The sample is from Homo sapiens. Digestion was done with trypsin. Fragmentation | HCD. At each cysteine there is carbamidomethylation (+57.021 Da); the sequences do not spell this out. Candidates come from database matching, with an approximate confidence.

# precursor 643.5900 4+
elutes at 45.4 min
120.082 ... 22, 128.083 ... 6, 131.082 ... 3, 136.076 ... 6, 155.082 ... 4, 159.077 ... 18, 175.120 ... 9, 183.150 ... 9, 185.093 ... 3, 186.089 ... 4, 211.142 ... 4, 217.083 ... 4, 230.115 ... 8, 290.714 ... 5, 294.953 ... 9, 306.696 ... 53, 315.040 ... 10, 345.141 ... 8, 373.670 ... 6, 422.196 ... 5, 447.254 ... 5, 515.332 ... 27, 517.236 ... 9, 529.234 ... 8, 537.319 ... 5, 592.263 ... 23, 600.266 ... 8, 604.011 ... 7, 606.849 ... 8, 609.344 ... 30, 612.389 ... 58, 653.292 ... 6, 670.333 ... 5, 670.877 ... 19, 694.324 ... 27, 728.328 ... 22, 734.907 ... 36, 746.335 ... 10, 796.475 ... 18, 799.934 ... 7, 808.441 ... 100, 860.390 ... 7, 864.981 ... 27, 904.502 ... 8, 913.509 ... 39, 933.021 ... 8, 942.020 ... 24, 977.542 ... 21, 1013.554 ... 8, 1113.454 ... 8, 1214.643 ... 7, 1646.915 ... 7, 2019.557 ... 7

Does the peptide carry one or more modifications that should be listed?
Modifications to report: none.

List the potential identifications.
TGADTTAAGPLFQQRPYPSPGAVLR (prob. 99%)

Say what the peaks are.
imm(F) at 120.082, a2 at 131.082, imm(Y) at 136.076, internal GP at 155.082, b2 at 159.077, y1 at 175.120, internal PS at 185.093, internal DT at 217.083, b3 at 230.115, y6 2+ at 306.696, b4 at 345.141, y5 at 515.332, b6-H2O at 529.234, b7-H2O at 600.266, y11 2+ at 606.849, y16 3+ at 609.344, y6 at 612.389, y12 2+ at 670.877, b9-H2O at 728.328, y13 2+ at 734.907, b9 at 746.335, y8 at 796.475, y14-NH3 2+ at 799.934, y14 2+ at 808.441, y15 2+ at 864.981, y16-H2O 2+ at 904.502, y16 2+ at 913.509, y17-H2O 2+ at 933.021, y17 2+ at 942.020, y18 2+ at 977.542

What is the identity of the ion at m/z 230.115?
m/z 230.115: b3, the first 3 residues (TGA), charge 1+.